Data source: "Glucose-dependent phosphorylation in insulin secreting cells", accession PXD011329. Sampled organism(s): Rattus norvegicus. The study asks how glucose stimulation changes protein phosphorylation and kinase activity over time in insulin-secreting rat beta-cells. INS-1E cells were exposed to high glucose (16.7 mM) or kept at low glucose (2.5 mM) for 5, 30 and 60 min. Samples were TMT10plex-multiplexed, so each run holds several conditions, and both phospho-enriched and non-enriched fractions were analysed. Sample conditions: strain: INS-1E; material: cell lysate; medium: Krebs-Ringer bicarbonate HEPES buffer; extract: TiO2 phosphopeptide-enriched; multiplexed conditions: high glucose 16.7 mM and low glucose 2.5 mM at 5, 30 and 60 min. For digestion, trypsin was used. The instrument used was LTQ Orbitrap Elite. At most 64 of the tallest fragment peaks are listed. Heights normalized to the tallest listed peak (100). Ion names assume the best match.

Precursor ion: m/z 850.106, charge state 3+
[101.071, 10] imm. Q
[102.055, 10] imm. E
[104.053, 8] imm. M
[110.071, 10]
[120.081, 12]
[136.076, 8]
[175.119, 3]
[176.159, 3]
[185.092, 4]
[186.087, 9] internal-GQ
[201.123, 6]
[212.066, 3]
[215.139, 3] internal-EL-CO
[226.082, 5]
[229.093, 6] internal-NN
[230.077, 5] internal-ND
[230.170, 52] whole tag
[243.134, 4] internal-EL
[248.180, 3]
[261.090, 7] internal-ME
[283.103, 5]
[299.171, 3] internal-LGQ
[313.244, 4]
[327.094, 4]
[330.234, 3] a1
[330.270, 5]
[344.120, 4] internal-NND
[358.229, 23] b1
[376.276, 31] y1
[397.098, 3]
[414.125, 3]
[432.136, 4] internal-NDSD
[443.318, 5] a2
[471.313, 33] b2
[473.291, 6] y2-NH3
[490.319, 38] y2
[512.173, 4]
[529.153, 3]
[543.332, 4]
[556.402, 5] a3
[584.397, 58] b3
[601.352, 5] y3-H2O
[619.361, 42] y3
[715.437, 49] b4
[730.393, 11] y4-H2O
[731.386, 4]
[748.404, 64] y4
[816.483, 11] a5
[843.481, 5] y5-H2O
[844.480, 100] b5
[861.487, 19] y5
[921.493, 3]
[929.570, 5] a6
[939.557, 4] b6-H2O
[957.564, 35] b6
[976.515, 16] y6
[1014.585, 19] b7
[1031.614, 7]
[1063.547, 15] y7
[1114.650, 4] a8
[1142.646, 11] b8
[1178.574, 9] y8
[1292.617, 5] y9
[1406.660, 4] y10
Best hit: [+229.1629]-QLLMELGQNNDSDIEENK[+229.1629] (99%)
Calculated mass: 2547.2892 Da; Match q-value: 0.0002; Residues the ladder does not order: none